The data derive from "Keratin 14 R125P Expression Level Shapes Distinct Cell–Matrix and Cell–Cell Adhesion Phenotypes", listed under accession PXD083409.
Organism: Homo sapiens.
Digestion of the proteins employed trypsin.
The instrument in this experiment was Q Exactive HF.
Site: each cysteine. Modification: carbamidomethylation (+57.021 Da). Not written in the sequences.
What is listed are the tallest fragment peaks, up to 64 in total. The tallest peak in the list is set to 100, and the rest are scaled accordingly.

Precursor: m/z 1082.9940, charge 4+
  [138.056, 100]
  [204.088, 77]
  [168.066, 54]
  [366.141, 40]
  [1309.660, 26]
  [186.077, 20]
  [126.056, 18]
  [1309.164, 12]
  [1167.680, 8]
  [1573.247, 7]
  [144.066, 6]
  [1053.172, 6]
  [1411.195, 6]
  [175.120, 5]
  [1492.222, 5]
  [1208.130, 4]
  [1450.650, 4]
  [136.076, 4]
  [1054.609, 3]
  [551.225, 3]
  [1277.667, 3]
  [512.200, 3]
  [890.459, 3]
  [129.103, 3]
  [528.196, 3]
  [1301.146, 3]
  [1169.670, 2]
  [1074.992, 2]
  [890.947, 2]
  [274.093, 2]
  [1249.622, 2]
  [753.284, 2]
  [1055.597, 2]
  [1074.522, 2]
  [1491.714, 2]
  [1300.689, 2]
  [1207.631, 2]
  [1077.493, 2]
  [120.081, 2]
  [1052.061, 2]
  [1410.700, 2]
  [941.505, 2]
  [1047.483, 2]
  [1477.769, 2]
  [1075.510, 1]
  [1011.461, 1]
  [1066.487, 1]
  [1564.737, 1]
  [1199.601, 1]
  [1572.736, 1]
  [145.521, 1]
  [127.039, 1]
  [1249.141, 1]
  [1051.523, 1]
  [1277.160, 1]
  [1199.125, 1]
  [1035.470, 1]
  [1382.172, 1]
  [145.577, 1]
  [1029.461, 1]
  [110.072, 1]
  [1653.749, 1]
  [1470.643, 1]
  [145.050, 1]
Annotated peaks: HexNAc fragment (138.06), HexNAc fragment (144.07), y2++ (145.58), HexNAc-2H2O (168.07), y1 (175.12), HexNAc-H2O (186.08), HexNAc (204.09), HexHexNAc (366.14), HexHexNAcFuc (512.20), Hex2HexNAc (528.20), y4 (551.23), y6 (753.28), b8 (941.51), b10 (1167.68), Y0++ (1207.63), Y0++ iso1 (1208.13), Y1++ (1309.16), Y1++ iso1 (1309.66), Y2++ (1410.70), Y3++ (1491.71), Y3++ iso1 (1492.22), Y4++ (1572.74)
Best match: KIESINQQLLPLGNISDNM[Oxidation]DR, glycosylated (about 1915 Da of glycan, composition uncertain) (confidence 90%)
Precursor neutral mass: 4327.947 Da